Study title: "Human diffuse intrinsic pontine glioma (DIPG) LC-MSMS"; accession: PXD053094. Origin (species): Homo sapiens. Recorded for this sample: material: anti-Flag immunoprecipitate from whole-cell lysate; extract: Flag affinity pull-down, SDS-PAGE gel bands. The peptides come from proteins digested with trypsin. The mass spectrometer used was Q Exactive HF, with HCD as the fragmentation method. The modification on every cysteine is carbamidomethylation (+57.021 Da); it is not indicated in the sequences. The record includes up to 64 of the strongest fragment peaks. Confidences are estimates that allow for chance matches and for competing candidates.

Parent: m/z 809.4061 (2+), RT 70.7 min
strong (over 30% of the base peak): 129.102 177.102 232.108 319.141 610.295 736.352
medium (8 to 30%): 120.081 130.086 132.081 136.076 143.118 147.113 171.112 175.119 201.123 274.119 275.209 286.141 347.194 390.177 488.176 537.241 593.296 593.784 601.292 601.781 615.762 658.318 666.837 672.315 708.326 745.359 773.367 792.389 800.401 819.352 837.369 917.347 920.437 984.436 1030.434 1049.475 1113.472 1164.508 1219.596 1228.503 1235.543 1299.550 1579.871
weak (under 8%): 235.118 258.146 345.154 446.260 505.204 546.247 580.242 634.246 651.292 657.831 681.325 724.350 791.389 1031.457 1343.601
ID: AVDIPHMDIEALKK plus a calcium ion in place of two protons (+37.947 Da), site not determined (90%)
From protein: Large ribosomal subunit protein uL1 (RPL10A, P62906); Location: 79-92
Labelled peaks: 129.102 y_1-H2O; 130.086 y_1-NH3; 143.118 a_2; 147.113 y_1; 171.112 b_2; 258.146 a_3; 275.209 y_2; 286.141 b_3; 580.242 b_10++; 601.292 y_10-H2O++; 601.781 y_10-NH3++; 610.295 y_10++; 615.762 b_11++; 657.831 y_11-H2O++; 658.318 y_11-NH3++; 666.837 y_11++; 724.350 y_12++; 736.352 b_13++; 800.401 prec-H2O++; 917.347 b_8; 1030.434 b_9; 1219.596 y_10; 1343.601 b_12